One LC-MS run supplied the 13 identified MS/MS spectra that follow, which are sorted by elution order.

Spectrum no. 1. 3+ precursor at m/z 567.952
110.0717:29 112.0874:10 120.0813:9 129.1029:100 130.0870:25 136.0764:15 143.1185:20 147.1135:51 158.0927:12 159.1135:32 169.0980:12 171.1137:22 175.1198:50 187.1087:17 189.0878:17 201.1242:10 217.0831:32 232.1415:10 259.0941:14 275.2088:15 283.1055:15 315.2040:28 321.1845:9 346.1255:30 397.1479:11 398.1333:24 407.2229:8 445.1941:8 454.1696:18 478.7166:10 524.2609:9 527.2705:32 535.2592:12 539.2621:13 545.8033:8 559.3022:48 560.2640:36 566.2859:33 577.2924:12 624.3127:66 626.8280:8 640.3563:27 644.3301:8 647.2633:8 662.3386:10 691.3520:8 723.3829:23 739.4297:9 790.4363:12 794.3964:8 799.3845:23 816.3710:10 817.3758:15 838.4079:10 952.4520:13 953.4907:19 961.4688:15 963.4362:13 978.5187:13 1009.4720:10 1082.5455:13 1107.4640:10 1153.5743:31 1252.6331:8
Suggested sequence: KIESDSSSEVITHNR (90%)
Assigned peaks: {"immonium H": 110.0717, "immonium R-17": 112.0874, "y1-17": 158.0927, "y1": 175.1198, "y4": 527.2705, "y5": 640.3563, "y6": 739.4297, "b8-18": 816.3710, "b9": 963.4362}

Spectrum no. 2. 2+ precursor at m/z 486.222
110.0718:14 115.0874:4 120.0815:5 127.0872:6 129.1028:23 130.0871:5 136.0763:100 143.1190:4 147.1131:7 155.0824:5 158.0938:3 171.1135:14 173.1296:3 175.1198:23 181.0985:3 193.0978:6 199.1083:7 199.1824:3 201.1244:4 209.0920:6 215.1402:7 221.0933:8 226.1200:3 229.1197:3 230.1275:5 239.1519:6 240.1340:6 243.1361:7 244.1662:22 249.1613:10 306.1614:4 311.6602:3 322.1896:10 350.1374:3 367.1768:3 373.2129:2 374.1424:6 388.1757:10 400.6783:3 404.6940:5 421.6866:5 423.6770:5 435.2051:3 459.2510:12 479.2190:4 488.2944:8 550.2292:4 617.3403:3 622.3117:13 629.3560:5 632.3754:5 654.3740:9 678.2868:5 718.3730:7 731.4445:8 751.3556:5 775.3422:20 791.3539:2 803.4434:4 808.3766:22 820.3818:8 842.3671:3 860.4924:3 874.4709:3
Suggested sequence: YGEYHFR (99%)
Assigned peaks: {"immonium H": 110.0718, "immonium F": 120.0815, "immonium Y": 136.0763, "y1-17": 158.0938, "y1": 175.1198, "a2": 193.0978, "b2": 221.0933, "y4(2+)": 311.6602, "y2": 322.1896, "b3": 350.1374, "y5-18(2+)": 367.1768, "y6(2+)": 404.6940, "y3": 459.2510, "y4": 622.3117, "y5": 751.3556, "y6-17": 791.3539, "y6": 808.3766}

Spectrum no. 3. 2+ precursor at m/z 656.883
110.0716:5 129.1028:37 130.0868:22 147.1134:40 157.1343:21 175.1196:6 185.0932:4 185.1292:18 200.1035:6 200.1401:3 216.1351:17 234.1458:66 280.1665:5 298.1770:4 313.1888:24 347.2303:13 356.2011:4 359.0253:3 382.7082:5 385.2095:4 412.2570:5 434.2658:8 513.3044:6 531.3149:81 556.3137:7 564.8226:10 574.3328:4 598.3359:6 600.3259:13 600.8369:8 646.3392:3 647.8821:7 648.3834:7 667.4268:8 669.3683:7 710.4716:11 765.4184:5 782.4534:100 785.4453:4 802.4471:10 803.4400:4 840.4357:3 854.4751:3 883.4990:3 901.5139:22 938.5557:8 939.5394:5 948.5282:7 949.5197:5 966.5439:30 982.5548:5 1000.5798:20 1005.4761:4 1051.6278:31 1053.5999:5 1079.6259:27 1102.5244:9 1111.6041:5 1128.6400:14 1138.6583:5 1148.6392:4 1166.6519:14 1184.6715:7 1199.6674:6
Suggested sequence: LAQVVRDPSLSK (99%)
Assigned peaks: {"y1-18": 129.1028, "y1-17": 130.0868, "y1": 147.1134, "a2": 157.1343, "internal PS": 185.0932, "b2": 185.1292, "internal AQ": 200.1035, "y2-18": 216.1351, "y2": 234.1458, "internal PSL-18": 280.1665, "internal PSL": 298.1770, "b3": 313.1888, "y3": 347.2303, "internal PSLS": 385.2095, "b4": 412.2570, "y4": 434.2658, "y5-18": 513.3044, "y5": 531.3149, "y10-17(2+)": 556.3137, "y10(2+)": 564.8226, "y6": 646.3392, "p-18(2+)": 647.8821, "p-18(2+) 13C": 648.3834, "b6": 667.4268, "b7": 782.4534, "y7": 802.4471, "y8-18": 883.4990, "y8": 901.5139, "b9-18": 948.5282, "b9-17": 949.5197, "b9": 966.5439, "y9": 1000.5798, "a10": 1051.6278, "b10": 1079.6259, "y10-17": 1111.6041, "y10": 1128.6400, "a11": 1138.6583, "b11-18": 1148.6392, "b11": 1166.6519, "y11": 1199.6674}

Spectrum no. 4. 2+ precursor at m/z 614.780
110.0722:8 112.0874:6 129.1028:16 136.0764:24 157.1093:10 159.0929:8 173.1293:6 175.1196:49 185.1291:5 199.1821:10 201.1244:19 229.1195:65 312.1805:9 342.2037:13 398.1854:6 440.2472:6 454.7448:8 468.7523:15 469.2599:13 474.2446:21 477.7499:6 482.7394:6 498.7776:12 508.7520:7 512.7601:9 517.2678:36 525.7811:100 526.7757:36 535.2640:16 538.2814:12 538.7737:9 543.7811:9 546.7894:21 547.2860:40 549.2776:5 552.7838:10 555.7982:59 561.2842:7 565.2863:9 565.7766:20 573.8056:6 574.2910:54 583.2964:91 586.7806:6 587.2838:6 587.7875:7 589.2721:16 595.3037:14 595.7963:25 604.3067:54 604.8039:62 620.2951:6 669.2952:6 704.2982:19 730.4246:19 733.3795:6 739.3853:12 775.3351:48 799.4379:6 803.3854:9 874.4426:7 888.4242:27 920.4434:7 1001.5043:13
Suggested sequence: (-17.03)-QAGWGVM(+15.99)TSHR (90%)
Assigned peaks: {"immonium H": 110.0722, "immonium R-17": 112.0874, "y1-18": 157.1093, "immonium W": 159.0929, "y1": 175.1196, "y2": 312.1805, "y5-64": 583.2964, "y7-64": 739.3853, "y7": 803.3854}

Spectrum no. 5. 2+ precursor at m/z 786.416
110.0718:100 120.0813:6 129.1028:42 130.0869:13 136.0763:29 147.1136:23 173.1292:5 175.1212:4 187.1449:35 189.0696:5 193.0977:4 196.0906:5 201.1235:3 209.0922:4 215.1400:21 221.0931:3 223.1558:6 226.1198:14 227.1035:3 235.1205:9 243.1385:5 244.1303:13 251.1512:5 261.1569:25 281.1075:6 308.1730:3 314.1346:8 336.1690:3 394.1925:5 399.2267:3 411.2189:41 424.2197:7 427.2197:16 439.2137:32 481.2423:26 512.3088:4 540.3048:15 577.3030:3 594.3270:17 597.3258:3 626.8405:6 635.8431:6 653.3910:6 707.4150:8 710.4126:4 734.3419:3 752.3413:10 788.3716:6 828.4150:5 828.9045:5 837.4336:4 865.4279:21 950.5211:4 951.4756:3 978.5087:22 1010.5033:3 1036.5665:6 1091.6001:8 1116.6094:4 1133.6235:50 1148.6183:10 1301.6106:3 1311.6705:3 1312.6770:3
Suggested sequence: MGLHPSEIIIGYNK (99%)
Assigned peaks: {"immonium H": 110.0718, "y1-18": 129.1028, "y1-17": 130.0869, "immonium Y": 136.0763, "y1": 147.1136, "b2": 189.0696, "internal GY-28": 193.0977, "internal GY": 221.0931, "internal LH-28": 223.1558, "internal HP": 235.1205, "y2-17": 244.1303, "internal LH": 251.1512, "y2": 261.1569, "internal GLH": 308.1730, "internal PSE": 314.1346, "a4": 411.2189, "y3": 424.2197, "internal PSEI": 427.2197, "b4": 439.2137, "y4": 481.2423, "internal PSEII": 540.3048, "y5-17": 577.3030, "y5": 594.3270, "y11-18(2+)": 626.8405, "y11(2+)": 635.8431, "internal PSEIII": 653.3910, "y6": 707.4150, "b7": 752.3413, "a8": 837.4336, "b8": 865.4279, "a9": 950.5211, "b9": 978.5087, "y9": 1036.5665, "b10": 1091.6001, "y10-17": 1116.6094, "y10": 1133.6235, "b11": 1148.6183, "b12": 1311.6705, "b12 13C": 1312.6770}

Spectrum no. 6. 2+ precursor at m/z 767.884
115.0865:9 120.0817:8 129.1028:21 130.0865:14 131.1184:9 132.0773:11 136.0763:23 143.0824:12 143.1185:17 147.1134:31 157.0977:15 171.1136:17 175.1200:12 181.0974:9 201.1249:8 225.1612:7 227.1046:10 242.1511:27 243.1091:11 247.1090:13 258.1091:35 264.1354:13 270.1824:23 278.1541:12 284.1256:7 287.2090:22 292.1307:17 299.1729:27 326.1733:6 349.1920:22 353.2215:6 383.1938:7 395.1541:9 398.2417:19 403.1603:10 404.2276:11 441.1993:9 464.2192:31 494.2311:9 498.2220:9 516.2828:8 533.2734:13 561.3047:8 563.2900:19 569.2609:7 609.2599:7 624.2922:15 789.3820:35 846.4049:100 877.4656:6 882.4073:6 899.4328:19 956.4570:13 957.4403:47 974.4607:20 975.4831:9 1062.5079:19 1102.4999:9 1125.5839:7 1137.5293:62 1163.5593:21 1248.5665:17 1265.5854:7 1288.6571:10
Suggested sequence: VGLQYQGPEVDAMK (99%)
Assigned peaks: {"a2": 129.1028, "y1-17": 130.0865, "immonium Y": 136.0763, "internal GL-28": 143.1185, "y1": 147.1134, "b2": 157.0977, "internal GL": 171.1136, "internal PE": 227.1046, "internal LQ": 242.1511, "internal QY-28": 264.1354, "b3": 270.1824, "y2": 278.1541, "internal GPE": 284.1256, "internal QY": 292.1307, "internal GLQ": 299.1729, "internal PEV": 326.1733, "y3": 349.1920, "internal GPEV": 383.1938, "b4": 398.2417, "internal PEVD": 441.1993, "y4": 464.2192, "internal LQYQ": 533.2734, "b5": 561.3047, "y5": 563.2900, "y11-18(2+)": 624.2922, "y7": 789.3820, "y8": 846.4049, "y9-18": 956.4570, "y9-17": 957.4403, "y9": 974.4607, "y10": 1137.5293, "y11-17": 1248.5665, "y11": 1265.5854}

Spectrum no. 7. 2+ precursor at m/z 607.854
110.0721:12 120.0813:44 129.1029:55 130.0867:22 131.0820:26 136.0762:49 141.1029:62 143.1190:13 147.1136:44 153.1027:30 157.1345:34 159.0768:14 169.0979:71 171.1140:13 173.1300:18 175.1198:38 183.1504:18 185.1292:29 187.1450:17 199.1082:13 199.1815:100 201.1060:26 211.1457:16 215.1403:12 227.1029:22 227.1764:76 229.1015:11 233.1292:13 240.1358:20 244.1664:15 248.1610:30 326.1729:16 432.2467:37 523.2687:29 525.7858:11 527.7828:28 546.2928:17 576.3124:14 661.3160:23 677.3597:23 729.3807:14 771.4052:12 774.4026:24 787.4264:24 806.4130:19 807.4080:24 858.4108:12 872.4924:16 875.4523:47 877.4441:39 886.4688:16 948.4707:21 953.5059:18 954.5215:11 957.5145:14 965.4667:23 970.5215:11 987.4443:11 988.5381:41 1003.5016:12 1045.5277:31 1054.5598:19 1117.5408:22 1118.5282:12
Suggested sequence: ILLTIDNPTSK (99%)
Assigned peaks: {"y1-18": 129.1029, "y1-17": 130.0867, "y1": 147.1136, "a2": 199.1815, "b2": 227.1764, "y4": 432.2467, "y5": 546.2928, "y6": 661.3160, "y7": 774.4026, "y8": 875.4523, "y9-18": 970.5215, "y9": 988.5381}

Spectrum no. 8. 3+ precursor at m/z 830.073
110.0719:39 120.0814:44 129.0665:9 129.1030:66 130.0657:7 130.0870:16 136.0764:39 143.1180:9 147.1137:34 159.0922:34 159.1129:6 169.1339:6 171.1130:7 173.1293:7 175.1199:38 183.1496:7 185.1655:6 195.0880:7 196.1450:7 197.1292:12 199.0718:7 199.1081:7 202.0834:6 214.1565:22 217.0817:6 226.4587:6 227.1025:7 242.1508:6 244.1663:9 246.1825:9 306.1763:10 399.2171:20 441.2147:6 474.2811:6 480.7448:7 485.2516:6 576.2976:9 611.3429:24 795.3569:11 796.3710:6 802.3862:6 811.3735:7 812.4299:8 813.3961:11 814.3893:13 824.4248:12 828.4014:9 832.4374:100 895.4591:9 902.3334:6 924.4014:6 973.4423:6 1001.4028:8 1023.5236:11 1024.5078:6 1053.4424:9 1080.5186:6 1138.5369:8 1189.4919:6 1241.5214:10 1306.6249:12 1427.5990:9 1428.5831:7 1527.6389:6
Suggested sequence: QIFSEFSGGTKPADGAGYVGTGDVK (90%)
Assigned peaks: {"immonium F": 120.0814, "y1-18": 129.1030, "y1-17": 130.0870, "immonium Y": 136.0764, "y1": 147.1137, "internal SGG": 202.0834, "a2": 214.1565, "b2": 242.1508, "y2": 246.1825, "y6": 576.2976, "y9": 895.4591, "y11": 1023.5236, "y12": 1138.5369, "y14": 1306.6249}

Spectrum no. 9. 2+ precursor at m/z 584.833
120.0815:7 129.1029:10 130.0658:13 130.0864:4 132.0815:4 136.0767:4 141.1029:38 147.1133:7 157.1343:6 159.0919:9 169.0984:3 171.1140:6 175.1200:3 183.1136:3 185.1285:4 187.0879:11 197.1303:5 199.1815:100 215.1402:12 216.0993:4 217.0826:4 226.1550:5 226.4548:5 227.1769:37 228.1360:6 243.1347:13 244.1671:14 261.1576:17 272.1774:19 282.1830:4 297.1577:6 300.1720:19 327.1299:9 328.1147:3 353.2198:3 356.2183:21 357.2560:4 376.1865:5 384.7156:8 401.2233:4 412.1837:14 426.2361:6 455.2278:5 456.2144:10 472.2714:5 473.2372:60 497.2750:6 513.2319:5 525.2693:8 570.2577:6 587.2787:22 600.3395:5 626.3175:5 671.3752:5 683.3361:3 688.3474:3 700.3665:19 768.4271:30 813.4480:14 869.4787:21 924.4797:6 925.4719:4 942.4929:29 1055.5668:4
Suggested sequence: LIEILNPDNK (99%)
Assigned peaks: {"y1-18": 129.1029, "y1-17": 130.0864, "y1": 147.1133, "a2": 199.1815, "internal IE-28": 215.1402, "b2": 227.1769, "internal LN": 228.1360, "internal IE": 243.1347, "y2": 261.1576, "internal NPD": 327.1299, "b3": 356.2183, "y3": 376.1865, "y4-18": 455.2278, "y4-17": 456.2144, "y4": 473.2372, "y5-17": 570.2577, "y5": 587.2787, "y6-17": 683.3361, "y6": 700.3665, "y7": 813.4480, "y8-18": 924.4797, "y8-17": 925.4719, "y8": 942.4929, "y9": 1055.5668}

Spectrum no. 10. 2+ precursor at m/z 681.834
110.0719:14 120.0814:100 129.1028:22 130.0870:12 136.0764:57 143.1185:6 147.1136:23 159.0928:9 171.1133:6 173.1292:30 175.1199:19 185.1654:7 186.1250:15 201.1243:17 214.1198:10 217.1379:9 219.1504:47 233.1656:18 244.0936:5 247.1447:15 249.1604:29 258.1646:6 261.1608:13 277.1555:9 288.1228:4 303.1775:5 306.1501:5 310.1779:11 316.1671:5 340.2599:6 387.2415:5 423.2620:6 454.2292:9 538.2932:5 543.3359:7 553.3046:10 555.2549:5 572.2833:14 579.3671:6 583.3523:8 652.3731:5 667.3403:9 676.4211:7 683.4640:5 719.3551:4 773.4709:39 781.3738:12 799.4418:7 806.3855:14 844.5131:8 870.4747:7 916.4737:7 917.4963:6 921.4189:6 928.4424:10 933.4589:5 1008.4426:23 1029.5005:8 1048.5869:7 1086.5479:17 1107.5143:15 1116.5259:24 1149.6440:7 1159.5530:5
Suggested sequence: VFSTFNEDLYK (99%)
Assigned peaks: {"immonium F": 120.0814, "y1-18": 129.1028, "y1-17": 130.0870, "immonium Y": 136.0764, "y1": 147.1136, "a2": 219.1504, "b2": 247.1447, "y2": 310.1779, "b3-18": 316.1671, "y3": 423.2620, "y4": 538.2932, "y5": 667.3403, "y6": 781.3738, "y7": 928.4424, "y8": 1029.5005, "y9": 1116.5259}

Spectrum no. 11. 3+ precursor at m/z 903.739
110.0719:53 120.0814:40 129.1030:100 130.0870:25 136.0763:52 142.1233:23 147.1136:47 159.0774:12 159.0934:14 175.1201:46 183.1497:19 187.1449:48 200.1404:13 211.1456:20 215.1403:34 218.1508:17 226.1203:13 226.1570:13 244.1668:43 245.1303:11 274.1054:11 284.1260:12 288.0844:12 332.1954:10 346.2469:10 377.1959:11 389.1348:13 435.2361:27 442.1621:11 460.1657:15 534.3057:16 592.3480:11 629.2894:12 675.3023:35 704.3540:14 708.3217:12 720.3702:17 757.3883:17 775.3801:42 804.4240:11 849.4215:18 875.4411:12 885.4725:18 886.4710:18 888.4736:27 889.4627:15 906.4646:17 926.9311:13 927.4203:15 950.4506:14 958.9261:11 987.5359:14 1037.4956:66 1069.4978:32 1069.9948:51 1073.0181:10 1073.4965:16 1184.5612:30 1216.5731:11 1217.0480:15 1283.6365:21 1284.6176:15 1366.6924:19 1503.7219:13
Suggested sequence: LTGDNAPGETWHM(+15.99)VFSTEGEVPYR (90%)
Assigned peaks: {"immonium H": 110.0719, "immonium F": 120.0814, "immonium Y": 136.0763, "internal TG": 159.0774, "immonium W": 159.0934, "y1": 175.1201, "a2": 187.1449, "b2": 215.1403, "internal APG": 226.1203, "a3": 244.1668, "internal TGD": 274.1054, "internal PGE": 284.1260, "y3": 435.2361, "y4": 534.3057, "y6": 720.3702, "y7": 849.4215, "y8": 950.4506, "y9": 1037.4956, "y18(2+)": 1069.4978, "y18(2+) 13C": 1069.9948, "y10": 1184.5612, "y11": 1283.6365, "y13-64": 1503.7219}

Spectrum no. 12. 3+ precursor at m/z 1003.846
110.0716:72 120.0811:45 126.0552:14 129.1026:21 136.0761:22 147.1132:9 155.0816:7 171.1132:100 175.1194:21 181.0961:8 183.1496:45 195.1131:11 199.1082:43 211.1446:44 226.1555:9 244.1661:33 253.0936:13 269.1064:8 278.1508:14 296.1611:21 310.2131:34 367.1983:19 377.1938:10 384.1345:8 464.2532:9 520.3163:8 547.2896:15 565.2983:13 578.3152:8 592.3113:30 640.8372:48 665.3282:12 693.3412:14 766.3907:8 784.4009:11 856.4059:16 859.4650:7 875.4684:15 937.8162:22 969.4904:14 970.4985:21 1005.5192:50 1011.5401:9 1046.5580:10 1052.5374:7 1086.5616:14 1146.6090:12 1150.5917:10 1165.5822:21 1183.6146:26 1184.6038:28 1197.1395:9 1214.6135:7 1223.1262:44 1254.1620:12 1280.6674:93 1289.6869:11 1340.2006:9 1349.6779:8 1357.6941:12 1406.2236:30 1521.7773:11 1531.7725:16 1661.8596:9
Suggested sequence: TPPPTAPPGQLYQPFHPPPNPLPETYR (90%)
Assigned peaks: {"immonium H": 110.0716, "immonium F": 120.0811, "immonium Y": 136.0761, "internal PG": 155.0816, "a2": 171.1132, "y1": 175.1194, "b2-18": 181.0961, "internal PL-28": 183.1496, "internal PP": 195.1131, "b2": 199.1082, "internal PL": 211.1446, "b3-18": 278.1508, "b3": 296.1611, "internal PPTA": 367.1983, "internal PPPTA": 464.2532, "b6-18": 547.2896, "b6": 565.2983, "y10(2+)": 592.3113, "y11(2+)": 640.8372, "y5": 665.3282, "y7": 875.4684, "y25(3+)": 937.8162, "y9": 1086.5616, "y10": 1183.6146, "y21-17(2+)": 1214.6135, "y21(2+)": 1223.1262, "y11": 1280.6674, "y24(2+)": 1357.6941, "y25(2+)": 1406.2236, "y14": 1661.8596}

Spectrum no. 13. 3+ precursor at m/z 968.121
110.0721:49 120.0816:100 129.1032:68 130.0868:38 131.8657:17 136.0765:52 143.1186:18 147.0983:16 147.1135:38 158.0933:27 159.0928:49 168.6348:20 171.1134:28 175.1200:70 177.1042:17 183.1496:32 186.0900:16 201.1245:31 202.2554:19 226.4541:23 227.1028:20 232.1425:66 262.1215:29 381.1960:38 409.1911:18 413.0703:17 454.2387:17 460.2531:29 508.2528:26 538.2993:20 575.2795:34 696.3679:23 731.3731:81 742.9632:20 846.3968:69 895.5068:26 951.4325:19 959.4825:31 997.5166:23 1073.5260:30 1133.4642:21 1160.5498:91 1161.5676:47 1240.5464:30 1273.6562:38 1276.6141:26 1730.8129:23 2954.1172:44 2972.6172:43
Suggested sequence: GFGFVTYGSADEVNNAISNLDGVDLDGR (90%)
Assigned peaks: {"immonium F": 120.0816, "immonium Y": 136.0765, "y1-17": 158.0933, "y1": 175.1200, "a2": 177.1042, "internal NA": 186.0900, "internal VT": 201.1245, "y2": 232.1425, "b3": 262.1215, "a4": 381.1960, "b4": 409.1911, "y4": 460.2531, "b5": 508.2528, "y5": 575.2795, "y7": 731.3731, "y8": 846.3968, "y9": 959.4825, "y10": 1073.5260, "y11": 1160.5498, "y12": 1273.6562}

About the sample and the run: Digestion was done with trypsin. Fragmentation | HCD.